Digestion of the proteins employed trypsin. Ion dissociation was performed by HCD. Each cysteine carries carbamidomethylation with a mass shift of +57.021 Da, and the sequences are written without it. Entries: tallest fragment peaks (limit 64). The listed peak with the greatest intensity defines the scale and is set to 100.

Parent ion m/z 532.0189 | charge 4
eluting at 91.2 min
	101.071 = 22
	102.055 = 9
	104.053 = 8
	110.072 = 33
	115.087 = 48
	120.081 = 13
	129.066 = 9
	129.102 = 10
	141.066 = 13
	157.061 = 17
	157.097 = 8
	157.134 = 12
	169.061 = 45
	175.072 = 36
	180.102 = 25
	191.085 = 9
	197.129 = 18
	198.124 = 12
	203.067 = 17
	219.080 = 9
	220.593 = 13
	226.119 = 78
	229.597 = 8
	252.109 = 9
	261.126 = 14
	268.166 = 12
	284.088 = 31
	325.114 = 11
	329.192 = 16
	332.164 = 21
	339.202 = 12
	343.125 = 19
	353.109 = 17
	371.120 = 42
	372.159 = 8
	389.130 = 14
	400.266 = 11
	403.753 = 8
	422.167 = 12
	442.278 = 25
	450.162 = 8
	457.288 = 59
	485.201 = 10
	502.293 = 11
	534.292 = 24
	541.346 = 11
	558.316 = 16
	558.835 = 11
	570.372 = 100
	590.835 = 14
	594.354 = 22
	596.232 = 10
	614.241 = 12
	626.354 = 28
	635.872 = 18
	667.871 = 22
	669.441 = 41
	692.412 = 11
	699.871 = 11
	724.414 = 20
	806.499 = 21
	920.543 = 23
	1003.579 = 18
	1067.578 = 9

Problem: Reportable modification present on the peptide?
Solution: Yes, record oxidation on M8 and oxidation on M11.

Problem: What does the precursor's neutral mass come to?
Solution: M = (m/z − 1.00728) × 4 = 2124.046 Da.

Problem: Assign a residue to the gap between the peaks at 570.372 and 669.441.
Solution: A difference of 99.069 is observed; it matches valine (V), residue mass 99.068.

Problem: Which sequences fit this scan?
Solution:
* EGDSPQLM[Oxidation]AIM[Oxidation]NHVLGPRK 0.99

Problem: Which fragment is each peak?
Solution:
* 101.071 = Imm-Q
* 102.055 = a1
* 104.053 = Imm-M
* 110.072 = Imm-H
* 129.102 = y1-H2O
* 169.061 = b2-H2O
* 175.072 = internal-DS-CO
* 191.085 = internal-M[Oxidation]A-CO
* 198.124 = internal-PQ-CO
* 203.067 = internal-DS
* 219.080 = internal-M[Oxidation]A
* 226.119 = internal-PQ
* 252.109 = internal-NH
* 261.126 = internal-LM[Oxidation]
* 268.166 = internal-LGP
* 284.088 = b3-H2O
* 332.164 = internal-LM[Oxidation]A
* 339.202 = internal-PQL
* 371.120 = b4-H2O
* 389.130 = b4
* 400.266 = y3
* 403.753 = y7^2+
* 457.288 = y4
* 502.293 = y9-CH4SO^2+
* 534.292 = y9^2+
* 558.835 = y10-CH4SO^2+
* 570.372 = y5
* 590.835 = y10^2+
* 594.354 = y11-CH4SO^2+
* 596.232 = b6-H2O
* 614.241 = b6
* 626.354 = y11^2+
* 667.871 = y12-CH4SO^2+
* 669.441 = y6
* 699.871 = y12^2+
* 806.499 = y7
* 920.543 = y8
* 1003.579 = y9-CH4SO
* 1067.578 = y9

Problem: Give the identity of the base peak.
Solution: That peak, m/z 570.372, is y5: the last 5 residues (LGPRK), charge 1+.

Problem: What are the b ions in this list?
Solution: b4 and b6.